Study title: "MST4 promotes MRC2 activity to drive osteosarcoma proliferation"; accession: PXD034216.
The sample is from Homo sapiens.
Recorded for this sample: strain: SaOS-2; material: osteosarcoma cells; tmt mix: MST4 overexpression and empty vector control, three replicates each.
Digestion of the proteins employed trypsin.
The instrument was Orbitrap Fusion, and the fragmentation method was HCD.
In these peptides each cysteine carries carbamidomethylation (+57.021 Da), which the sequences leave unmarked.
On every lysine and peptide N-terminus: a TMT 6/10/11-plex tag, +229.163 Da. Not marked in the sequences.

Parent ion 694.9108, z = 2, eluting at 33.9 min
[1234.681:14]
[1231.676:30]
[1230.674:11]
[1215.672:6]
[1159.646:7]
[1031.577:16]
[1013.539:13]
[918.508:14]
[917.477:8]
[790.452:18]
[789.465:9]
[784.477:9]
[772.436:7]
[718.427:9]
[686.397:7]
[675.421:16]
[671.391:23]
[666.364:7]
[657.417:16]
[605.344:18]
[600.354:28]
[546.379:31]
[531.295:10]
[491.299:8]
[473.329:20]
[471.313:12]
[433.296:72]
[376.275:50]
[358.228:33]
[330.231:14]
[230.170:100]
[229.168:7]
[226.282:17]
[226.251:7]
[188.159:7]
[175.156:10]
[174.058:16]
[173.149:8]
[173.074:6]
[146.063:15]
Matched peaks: 230.170 -> whole tag, 376.275 -> y1, 358.228 -> b1, 600.354 -> b3, 671.391 -> b4, 605.344 -> y3, 330.231 -> a1, 918.508 -> y6, 1013.539 -> b7, 471.313 -> b2, 784.477 -> b5, 789.465 -> y5, 718.427 -> y4, 491.299 -> y2, 772.436 -> y5-NH3, 686.397 -> parent-NH3++
Proposed peptides:
1. QLEAINDK (99%)
Molecular formula: C55[13C]8H107N13[15N]2O19
Precursor mass error: -0.5 ppm
Share of listed intensity explained: 49%
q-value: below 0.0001
Protein: Centromere-associated protein E (CENPE, Q02224)
Taxon: Homo sapiens
Neutral mass: 1387.807 Da